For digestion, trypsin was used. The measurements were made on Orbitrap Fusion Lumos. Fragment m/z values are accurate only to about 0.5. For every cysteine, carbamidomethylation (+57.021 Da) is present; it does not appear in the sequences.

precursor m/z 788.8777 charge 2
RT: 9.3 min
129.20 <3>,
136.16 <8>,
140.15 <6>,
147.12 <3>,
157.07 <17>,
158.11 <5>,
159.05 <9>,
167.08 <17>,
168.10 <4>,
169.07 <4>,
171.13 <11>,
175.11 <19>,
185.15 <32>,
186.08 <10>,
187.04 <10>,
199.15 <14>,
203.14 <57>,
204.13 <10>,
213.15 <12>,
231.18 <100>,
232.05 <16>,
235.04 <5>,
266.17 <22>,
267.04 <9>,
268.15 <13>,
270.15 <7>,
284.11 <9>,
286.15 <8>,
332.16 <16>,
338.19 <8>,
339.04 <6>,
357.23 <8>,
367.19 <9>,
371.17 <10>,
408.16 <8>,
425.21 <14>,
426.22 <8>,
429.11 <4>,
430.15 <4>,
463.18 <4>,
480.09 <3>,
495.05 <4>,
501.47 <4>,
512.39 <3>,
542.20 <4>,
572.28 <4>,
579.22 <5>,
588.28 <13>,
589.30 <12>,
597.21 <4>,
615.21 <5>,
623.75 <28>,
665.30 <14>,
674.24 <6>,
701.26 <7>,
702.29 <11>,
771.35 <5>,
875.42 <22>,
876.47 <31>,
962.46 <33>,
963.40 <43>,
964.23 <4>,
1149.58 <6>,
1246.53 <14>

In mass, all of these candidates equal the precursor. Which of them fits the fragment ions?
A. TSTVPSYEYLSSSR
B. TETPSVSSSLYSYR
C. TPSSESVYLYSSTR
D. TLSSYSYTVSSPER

B, i.e. TETPSVSSSLYSYR. Matching b and y ions: 1 for A, 15 for B, 6 for C and 2 for D.

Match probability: 99%
Peak identities: immonium Y (136.16), y1-H2O (157.07), y1 (175.11), a2 (203.14), b2-H2O (213.15), b2 (231.18), b3 (332.16), y2 (338.19), y3-NH3 (408.16), y3 (425.21), b4 (429.11), y4 (588.28), b6-H2O (597.21), b6 (615.21), y5 (701.26), b7 (702.29), y7 (875.42), b9 (876.47), y8 (962.46)